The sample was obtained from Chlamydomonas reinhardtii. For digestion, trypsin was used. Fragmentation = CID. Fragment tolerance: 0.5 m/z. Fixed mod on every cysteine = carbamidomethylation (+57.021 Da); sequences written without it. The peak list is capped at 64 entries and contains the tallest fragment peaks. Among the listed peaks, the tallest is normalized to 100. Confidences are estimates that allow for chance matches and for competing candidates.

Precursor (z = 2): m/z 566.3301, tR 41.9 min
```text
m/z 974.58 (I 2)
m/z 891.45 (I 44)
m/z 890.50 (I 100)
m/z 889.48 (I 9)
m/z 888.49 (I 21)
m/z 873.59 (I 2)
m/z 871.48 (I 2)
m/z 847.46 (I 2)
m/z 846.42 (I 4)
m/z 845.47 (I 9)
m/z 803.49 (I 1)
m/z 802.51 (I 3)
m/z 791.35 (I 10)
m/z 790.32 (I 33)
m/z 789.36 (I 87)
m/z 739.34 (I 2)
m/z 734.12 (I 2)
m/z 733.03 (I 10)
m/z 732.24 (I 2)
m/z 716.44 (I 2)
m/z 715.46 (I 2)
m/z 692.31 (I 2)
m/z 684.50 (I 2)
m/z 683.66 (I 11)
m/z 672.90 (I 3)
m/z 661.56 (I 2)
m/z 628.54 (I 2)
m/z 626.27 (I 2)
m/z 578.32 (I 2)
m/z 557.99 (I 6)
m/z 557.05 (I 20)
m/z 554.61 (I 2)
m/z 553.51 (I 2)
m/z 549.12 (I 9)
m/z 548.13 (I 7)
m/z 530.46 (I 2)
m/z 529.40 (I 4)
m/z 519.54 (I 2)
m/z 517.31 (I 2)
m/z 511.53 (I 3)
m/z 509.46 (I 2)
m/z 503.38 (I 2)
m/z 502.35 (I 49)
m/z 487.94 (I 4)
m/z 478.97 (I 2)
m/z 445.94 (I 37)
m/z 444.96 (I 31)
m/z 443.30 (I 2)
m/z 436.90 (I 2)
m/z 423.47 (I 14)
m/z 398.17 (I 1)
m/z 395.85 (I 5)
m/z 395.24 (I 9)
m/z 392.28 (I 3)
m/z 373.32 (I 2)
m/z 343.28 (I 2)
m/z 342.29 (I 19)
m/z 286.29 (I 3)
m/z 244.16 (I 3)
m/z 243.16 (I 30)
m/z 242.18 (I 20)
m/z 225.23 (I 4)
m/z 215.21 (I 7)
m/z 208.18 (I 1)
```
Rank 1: LQPYTLQLR, probability 0.90
Modified residues: none | Monoisotopic mass: 1130.6448 Da | Matched intensity: 41% | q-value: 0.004 | Precursor neutral mass: 1130.646 Da | Order not shown by the fragments: L1-Q2, P3-Y4, L6-R9
Explained peaks:
890.50 → y7
502.35 → b4
891.45 → y7 M+1
445.94 → y7 2+
242.18 → b2
557.05 → parent-H2O 2+
529.40 → y4
225.23 → b2-NH3
503.38 → b4 M+1